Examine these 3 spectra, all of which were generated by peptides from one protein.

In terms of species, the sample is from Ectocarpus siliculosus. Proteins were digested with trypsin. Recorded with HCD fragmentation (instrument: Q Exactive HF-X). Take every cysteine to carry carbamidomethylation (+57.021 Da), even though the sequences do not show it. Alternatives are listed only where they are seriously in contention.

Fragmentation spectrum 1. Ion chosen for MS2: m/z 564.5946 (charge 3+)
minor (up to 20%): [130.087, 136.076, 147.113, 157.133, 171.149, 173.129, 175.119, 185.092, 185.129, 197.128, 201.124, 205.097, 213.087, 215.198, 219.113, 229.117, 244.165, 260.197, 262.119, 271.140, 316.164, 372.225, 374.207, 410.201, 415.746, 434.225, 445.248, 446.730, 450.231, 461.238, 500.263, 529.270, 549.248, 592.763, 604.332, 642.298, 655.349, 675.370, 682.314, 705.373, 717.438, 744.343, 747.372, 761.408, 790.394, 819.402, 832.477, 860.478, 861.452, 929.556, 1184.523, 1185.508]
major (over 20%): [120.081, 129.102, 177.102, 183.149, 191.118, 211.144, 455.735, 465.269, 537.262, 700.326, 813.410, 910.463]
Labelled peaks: 147.113 y1 | 434.225 y4 | 549.248 y5 | 819.402 y7 | 410.201 y7++ | 1184.523 y10 | 592.763 y10++ | 642.298 y11++ | 744.343 y13++ | 205.097 b2 | 262.119 b3 | 129.102 y1-H2O | 130.087 y1-NH3 | 177.102 a2 | 120.081 immonium F | 136.076 immonium Y
Top candidate: GFGFVSYDNRDSAEK
Reliability: secure

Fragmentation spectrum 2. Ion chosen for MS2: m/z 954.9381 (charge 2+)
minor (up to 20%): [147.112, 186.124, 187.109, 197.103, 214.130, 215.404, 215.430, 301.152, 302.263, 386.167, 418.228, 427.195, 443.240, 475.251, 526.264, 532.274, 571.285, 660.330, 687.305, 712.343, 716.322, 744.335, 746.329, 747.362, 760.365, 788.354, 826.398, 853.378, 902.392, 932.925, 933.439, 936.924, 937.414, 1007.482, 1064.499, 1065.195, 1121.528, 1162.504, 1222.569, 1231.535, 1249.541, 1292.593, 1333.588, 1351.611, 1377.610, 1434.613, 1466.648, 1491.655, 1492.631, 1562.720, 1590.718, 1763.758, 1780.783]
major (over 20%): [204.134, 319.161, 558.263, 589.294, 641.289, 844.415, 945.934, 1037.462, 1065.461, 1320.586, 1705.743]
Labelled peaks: 147.112 y1 | 204.134 y2 | 319.161 y3 | 418.228 y4 | 475.251 y5 | 532.274 y6 | 589.294 y7 | 660.330 y8 | 747.362 y9 | 844.415 y10 | 1007.482 y11 | 1064.499 y12 | 1121.528 y13 | 1222.569 y14 | 1351.611 y15 | 1466.648 y16 | 214.130 b2 | 443.240 b5 | 558.263 b6 | 687.305 b7 | 788.354 b8 | 902.392 b10 | 1065.461 b11 | 1162.504 b12 | 1249.541 b13 | 1320.586 b14 | 1377.610 b15 | 1434.613 b16 | 1491.655 b17 | 746.329 b17++ | 1590.718 b18 | 1705.743 b19 | 853.378 b19++ | 186.124 y2-H2O | 187.109 y2-NH3 | 301.152 y3-H2O | 571.285 y7-H2O | 826.398 y10-H2O | 1333.588 y15-H2O | 197.103 b2-NH3 | 1231.535 b13-H2O | 1037.462 a11 | 1292.593 a14 | 1562.720 a18 | 945.934 parent-H2O++ | 427.195 int. PSAGGG
Top candidate: GRGTADETGGYPSAGGGVDGK
Reliability: secure

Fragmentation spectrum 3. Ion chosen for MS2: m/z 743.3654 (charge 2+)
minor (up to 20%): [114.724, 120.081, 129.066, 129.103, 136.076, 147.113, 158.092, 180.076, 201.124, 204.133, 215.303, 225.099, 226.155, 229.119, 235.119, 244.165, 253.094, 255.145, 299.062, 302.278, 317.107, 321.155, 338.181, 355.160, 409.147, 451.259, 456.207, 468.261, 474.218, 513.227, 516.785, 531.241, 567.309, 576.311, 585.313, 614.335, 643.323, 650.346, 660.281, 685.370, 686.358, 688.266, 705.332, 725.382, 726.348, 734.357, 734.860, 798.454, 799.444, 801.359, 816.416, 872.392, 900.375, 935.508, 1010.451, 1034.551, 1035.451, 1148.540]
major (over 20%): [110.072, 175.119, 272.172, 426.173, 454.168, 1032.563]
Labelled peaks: 175.119 y1 | 338.181 y2 | 451.259 y3 | 614.335 y4 | 685.370 y5 | 798.454 y6 | 935.508 y7 | 468.261 y7++ | 1032.563 y8 | 516.785 y8++ | 585.313 y9++ | 317.107 b3 | 454.168 b4 | 801.359 b7 | 872.392 b8 | 1035.451 b9 | 1148.540 b10 | 158.092 y1-NH3 | 321.155 y2-NH3 | 426.173 a4 | 734.357 parent-H2O++ | 734.860 parent-NH3++ | 225.099 int. DH-CO | 235.119 int. HP | 253.094 int. DH | 110.072 immonium H | 136.076 immonium Y
Top candidate: SNDHPHLAYIYR
Reliability: secure

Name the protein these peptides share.
RRM domain-containing protein (Esi_0079_0044, D7G6S0).

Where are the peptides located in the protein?
GFGFVSYDNRDSAEK (203-217), SNDHPHLAYIYR (358-369), GRGTADETGGYPSAGGGVDGK (370-390).

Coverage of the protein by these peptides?
The peptides cover 48 of the 473 residues, i.e. 10%.